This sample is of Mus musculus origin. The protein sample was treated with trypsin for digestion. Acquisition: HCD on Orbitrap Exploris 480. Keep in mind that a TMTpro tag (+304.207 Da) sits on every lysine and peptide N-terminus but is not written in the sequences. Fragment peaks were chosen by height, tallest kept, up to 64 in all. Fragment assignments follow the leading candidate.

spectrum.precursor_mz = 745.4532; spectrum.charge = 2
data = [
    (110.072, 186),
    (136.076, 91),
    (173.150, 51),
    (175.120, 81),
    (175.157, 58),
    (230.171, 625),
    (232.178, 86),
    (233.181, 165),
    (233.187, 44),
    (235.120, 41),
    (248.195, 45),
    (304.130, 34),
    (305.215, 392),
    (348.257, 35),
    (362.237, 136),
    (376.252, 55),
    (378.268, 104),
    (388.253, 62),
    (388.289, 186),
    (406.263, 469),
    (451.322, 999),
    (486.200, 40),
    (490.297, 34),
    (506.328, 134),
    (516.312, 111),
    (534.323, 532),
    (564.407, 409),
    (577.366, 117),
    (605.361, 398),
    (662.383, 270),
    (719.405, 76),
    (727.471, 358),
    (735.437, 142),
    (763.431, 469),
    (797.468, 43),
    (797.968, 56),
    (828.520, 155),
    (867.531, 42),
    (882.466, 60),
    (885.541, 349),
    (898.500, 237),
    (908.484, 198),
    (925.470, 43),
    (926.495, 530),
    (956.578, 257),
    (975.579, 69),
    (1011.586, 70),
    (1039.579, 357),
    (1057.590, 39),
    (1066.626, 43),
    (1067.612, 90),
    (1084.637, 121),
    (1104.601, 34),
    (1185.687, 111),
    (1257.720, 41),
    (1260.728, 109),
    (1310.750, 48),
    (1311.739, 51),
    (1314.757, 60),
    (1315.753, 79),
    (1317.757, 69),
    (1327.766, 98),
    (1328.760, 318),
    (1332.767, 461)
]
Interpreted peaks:
mz,ion
451.322,y1
564.407,y2
727.471,y3
828.520,y4
885.541,y5
956.578,y6
1084.637,y7
406.263,b1
534.323,b2
605.361,b3
662.383,b4
763.431,b5
926.495,b6
1039.579,b7
867.531,y5-H2O
1066.626,y7-H2O
1067.612,y7-NH3
516.312,b2-H2O
908.484,b6-H2O
378.268,a1
506.328,a2
577.366,a3
735.437,a5
898.500,a6
1011.586,a7
136.076,Imm-Y
305.215,tag ion
Candidate peptides:
* TQAGTYIK 99%
Mods: only the fixed ones; Calculated monoisotopic mass: 1488.8797 Da; Mass error: +8.1 ppm; Bond coverage: 7 of 7; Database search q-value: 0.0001; Species: Mus musculus; Order taken from the database: none